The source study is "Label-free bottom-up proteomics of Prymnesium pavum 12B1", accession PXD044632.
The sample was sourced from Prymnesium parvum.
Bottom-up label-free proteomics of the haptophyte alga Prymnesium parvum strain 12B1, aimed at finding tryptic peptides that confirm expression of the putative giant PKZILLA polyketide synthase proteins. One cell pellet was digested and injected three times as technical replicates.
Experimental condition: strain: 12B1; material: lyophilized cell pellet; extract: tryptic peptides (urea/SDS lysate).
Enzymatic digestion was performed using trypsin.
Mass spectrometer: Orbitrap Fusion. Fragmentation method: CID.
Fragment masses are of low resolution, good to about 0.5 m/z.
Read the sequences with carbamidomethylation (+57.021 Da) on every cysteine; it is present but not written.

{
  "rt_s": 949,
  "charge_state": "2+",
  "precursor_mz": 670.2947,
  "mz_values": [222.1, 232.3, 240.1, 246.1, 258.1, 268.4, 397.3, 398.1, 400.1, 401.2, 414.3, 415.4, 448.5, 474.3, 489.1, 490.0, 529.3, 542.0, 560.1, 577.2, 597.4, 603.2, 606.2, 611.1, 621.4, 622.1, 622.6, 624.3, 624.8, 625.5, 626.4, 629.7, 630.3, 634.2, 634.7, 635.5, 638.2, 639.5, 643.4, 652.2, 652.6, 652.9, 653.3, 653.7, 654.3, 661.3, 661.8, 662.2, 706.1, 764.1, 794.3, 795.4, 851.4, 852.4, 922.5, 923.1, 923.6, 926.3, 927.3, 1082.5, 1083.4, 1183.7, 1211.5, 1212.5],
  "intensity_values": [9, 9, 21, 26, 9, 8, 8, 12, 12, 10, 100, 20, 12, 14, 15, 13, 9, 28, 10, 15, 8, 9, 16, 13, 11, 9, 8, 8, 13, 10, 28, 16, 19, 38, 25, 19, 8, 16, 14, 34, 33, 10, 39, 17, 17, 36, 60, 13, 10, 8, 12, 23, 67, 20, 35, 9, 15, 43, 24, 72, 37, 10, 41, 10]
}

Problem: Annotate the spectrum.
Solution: y2 +AR (246.1) | y4 +PA (414.3) | y6 +GY (634.2) | y7 +C (794.3) | y8 +G (851.4) | y9 +A (922.5) | y10 +C (1082.5) | y10^2+ (542.0) | y11 +E (1211.5) | b2 +KE (258.1) | b4 +CA (489.1) | b8 (926.3) | y4-NH3 (397.3) | b2-H2O (240.1) | b5-NH3 (529.3) | precursor-H2O^2+ (661.8) | y4 13C (415.4) | y8 13C (852.4) | b8 13C (927.3) | y10 13C (1083.4) | y11 13C (1212.5)

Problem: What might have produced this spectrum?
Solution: KECAGCGYPAAR
Confidence: secure

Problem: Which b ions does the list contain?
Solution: b2, b4 and b8.

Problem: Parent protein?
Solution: Ribosomal protein L37 (AB1Y20_012608, A0AB34IKS4), residues 31 to 42.

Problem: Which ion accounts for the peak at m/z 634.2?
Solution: The signal at m/z 634.2 is annotated y6: the last 6 residues (GYPAAR), charge 1+.

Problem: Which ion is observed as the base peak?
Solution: m/z 414.3: y4, the last 4 residues (PAAR), charge 1+.